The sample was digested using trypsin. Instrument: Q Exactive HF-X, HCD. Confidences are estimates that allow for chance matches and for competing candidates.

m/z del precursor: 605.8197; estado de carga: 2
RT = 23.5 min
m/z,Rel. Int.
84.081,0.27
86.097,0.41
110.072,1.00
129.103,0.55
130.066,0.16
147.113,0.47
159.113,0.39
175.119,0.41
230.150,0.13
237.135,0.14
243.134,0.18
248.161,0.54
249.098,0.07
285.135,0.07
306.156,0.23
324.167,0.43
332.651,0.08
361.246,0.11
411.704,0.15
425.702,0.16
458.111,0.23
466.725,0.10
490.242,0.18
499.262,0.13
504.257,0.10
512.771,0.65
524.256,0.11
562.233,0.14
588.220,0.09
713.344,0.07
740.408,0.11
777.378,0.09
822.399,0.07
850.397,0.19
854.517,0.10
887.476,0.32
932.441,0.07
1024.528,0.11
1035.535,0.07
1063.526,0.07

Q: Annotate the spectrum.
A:
147.11  y1 +K
248.16  y2 +T
361.25  y3 +I
740.41  y6 +QNH
887.48  y7 +F
1024.53  y8 +H
512.77  y8++
324.17  b3 +SVH
713.34  b6 +FQN
850.40  b7 +H
425.70  b7++
129.10  y1-H2O
230.15  y2-H2O
504.26  y8-NH3++
306.16  b3-H2O
524.26  b9-NH3++
159.11  a2
822.40  a7
237.14  int(VH)
285.14  int(HF)
84.08  Imm-K-NH3
86.10  Imm-L/I
110.07  Imm-H

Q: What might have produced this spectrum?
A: SVHFQNHITK 99%

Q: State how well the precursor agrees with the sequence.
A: Theoretical m/z = 605.8200, thus error = -0.5 ppm.

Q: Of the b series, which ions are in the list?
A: b3, b6 and b7.

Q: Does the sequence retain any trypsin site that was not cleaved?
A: No missed cleavages.